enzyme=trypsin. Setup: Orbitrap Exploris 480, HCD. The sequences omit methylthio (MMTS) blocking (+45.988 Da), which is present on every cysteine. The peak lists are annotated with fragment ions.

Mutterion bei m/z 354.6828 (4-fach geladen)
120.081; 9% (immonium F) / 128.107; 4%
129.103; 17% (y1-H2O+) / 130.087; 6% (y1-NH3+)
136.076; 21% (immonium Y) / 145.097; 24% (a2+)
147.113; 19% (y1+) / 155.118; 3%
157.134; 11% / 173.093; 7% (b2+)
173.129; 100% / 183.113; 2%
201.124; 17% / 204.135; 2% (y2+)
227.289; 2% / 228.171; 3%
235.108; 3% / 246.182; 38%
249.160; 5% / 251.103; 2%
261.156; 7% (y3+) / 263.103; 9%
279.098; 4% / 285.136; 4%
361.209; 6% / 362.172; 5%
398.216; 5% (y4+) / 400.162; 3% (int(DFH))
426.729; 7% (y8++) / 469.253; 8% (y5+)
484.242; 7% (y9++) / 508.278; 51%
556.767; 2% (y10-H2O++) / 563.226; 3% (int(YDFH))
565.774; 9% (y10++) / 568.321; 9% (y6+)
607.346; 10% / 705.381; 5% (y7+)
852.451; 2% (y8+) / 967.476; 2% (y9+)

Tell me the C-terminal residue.
Lysine (K).

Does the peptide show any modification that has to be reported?
The answer is no.

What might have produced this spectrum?
TALYDFHVAHGGK
Conf.: 0.99

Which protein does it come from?
Aminomethyltransferase, mitochondrial (GDCST, O65396), residues 39 to 51; it is shared, with other genes numbering 1.

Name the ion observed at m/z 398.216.
m/z 398.216 is y4+: the last 4 residues (HGGK), charge 1+.

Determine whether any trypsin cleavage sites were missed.
Missed sites: 0.

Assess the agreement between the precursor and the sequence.
The mass error is +1.9 ppm, as the calculated m/z is 354.6821.